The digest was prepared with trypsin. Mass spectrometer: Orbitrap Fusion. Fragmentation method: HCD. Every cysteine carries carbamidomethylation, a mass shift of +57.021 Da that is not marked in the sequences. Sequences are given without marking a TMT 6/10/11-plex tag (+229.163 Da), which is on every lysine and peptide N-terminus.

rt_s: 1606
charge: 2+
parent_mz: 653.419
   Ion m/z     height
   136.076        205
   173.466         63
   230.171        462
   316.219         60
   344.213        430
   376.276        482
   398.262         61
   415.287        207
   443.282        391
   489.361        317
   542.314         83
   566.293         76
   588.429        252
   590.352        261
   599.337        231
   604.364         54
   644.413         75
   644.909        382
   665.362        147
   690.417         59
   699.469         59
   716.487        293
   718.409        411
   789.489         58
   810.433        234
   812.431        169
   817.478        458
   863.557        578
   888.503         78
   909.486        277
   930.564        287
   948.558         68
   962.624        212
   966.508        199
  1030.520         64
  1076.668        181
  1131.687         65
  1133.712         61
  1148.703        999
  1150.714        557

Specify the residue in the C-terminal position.
K, that is, lysine.

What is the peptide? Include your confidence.
- NVFQVIK: 0.99

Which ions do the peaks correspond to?
mz,ion
230.171,tag ion
316.219,a1
344.213,b1
376.276,y1
415.287,a2
443.282,b2
489.361,y2
588.429,y3
590.352,b3
644.413,parent-H2O++
644.909,parent-NH3++
690.417,a4
716.487,y4
718.409,b4
789.489,a5
817.478,b5
863.557,y5
930.564,b6
962.624,y6

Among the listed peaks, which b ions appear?
b1, b2, b3, b4, b5 and b6.

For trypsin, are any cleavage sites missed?
There are none.